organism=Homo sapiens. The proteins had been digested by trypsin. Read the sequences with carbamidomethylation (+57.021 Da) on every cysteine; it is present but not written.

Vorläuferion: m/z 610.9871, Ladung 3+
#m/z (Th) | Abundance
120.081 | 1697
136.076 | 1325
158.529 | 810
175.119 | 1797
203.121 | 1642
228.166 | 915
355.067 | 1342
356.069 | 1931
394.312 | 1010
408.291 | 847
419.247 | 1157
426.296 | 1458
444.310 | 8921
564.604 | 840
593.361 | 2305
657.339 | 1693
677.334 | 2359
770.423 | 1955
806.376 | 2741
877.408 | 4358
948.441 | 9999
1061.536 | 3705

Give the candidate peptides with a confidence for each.
MVGGIAQIIAAQ(deam)EEMLR - very strong

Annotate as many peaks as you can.
175.119 y_1
203.121 a_2
419.247 y_3
657.339 b_7
677.334 y_5
770.423 b_8
806.376 y_6
877.408 y_7
948.441 y_8
1061.536 y_9

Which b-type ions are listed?
b7 and b8.

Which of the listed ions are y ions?
y1, y3, y5, y6, y7, y8 and y9.